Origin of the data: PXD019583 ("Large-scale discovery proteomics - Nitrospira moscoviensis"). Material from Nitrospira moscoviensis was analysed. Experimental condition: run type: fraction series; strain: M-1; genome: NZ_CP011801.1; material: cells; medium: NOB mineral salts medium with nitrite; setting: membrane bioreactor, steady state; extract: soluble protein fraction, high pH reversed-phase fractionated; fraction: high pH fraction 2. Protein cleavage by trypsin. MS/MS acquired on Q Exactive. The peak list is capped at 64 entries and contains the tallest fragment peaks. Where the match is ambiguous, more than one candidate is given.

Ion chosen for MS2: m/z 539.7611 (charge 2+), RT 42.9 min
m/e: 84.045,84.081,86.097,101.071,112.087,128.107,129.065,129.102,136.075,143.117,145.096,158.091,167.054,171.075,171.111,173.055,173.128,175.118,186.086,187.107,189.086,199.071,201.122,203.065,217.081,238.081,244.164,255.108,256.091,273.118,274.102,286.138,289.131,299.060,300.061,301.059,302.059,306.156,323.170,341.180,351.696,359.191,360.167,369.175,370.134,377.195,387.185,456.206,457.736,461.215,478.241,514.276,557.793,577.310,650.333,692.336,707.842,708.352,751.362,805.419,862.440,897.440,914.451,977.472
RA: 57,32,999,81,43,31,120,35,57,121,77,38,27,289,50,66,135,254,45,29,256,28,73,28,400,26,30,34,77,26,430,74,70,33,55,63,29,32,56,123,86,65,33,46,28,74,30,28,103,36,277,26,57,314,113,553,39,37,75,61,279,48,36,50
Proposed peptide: TDGLDVTAMR
Confidence: 0.99
Competing matches: none close
Mods: none | Elemental formula: C43H75N13O17S | Calculated mass: 1077.5125 Da | Precursor error: -4.5 ppm | Bond coverage: 9 of 9 | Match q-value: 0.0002 | Protein match: Alanine--tRNA ligase (alaS, A0A0K2GD80) | Residues: 777-786 | Protein's organism: Nitrospira moscoviensis | Measured neutral mass: 1077.508 Da
Assigned peaks: 86.097: L/I immonium, 112.087: R-NH3 immonium, 143.117: internal-GL-CO, 158.091: y(1)-NH3, 171.111: internal-GL, 173.055: internal-DG, 173.128: internal-VT-CO, 175.118: y(1), 189.086: a(2), 199.071: b(2)-H2O, 201.122: internal-VT, 217.081: b(2), 256.091: b(3)-H2O, 274.102: b(3), 286.138: internal-DGL, 289.131: y(2)-NH3, 306.156: y(2), 359.191: a(4), 360.167: y(3)-NH3, 369.175: b(4)-H2O, 377.195: y(3), 387.185: b(4), 461.215: y(4)-NH3, 478.241: y(4), 577.310: y(5), 692.336: y(6), 805.419: y(7), 862.440: y(8), 977.472: y(9)